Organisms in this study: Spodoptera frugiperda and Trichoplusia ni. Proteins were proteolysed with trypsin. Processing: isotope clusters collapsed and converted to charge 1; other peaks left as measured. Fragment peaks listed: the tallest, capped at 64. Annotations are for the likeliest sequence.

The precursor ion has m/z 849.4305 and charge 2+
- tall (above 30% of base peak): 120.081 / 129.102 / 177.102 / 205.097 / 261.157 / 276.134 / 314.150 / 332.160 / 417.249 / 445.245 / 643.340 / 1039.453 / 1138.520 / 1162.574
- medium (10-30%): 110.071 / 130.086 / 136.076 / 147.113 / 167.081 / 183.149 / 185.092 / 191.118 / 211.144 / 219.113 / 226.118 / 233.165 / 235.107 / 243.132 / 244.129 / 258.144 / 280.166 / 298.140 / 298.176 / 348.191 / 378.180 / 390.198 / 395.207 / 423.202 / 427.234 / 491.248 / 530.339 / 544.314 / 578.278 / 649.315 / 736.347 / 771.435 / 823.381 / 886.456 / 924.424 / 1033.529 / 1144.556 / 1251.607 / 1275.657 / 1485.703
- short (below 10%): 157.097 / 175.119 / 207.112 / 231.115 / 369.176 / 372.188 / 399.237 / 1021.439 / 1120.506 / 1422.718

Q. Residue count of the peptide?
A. A total of 15 residues.

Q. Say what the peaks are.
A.
immonium F 120.081
y1-H2O 129.102
y1-NH3 130.086
y1 147.113
a2 177.102
b2 205.097
y2-NH3 258.144
b3 276.134
PEA internal 298.140
PEAA internal 369.176
a4 395.207
y4-H2O 399.237
y4 417.249
b4 423.202
y6 643.340
y7 771.435
y8 886.456
y9 1033.529
y10-H2O 1144.556
y10 1162.574
y11 1275.657
y12 1422.718

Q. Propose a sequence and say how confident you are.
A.
* GFAFIEFDKPEAAQK	secure

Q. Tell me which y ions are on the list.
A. y1, y4, y6, y7, y8, y9, y10, y11 and y12.

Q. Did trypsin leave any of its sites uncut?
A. No missed cleavages.